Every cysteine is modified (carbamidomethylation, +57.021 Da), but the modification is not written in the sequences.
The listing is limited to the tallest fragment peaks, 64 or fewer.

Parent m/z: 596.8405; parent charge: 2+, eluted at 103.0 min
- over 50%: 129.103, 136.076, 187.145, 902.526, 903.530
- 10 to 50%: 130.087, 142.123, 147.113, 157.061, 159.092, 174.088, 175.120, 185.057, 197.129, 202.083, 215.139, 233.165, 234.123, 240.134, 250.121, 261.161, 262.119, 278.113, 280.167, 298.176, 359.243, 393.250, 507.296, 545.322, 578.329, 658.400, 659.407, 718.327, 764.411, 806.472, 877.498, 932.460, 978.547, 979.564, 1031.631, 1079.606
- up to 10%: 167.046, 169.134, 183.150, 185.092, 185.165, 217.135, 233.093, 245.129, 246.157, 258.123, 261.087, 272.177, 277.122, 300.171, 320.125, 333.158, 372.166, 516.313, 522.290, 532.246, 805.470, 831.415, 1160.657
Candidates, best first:
1. ITTLWANFVK, probability 99%
Mods: none; Chemical formula: C58H89N13O14; Theoretical neutral mass: 1191.6652 Da; Share of listed intensity explained: 35%; Cleavages seen: 8 of 9; Stretches of unproven order: F8-V9
Annotated peaks: y(1)-H2O 129.103, a(2) 187.145, imm. W 159.092, y(6) 764.411, b(2) 215.139, b(2)-H2O 197.129, b(3)-H2O 298.176, y(8) 978.547, y(5) 578.329, y(1) 147.113, y(7) 877.498, y(4) 507.296, y(3) 393.250, y(1)-NH3 130.087, y(9) 1079.606, internal ANF 333.158, internal WAN 372.166
Probable second peptide in the scan: FITLWENNR, 2+, precursor 596.81. Ions: y(1) 175.120, b(2) 261.161, y(4) 532.246, y(5) 718.327, y(6) 831.415, y(7) 932.460

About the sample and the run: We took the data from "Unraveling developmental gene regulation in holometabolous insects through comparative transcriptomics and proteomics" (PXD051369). Taxon: Bombyx mori. Conditions of this sample: material: whole animal; time: pupa, day 3 post-pupation; stage: pupa. Proteins were subjected to digestion with trypsin. How were the spectra acquired? On Orbitrap Exploris 480, using HCD.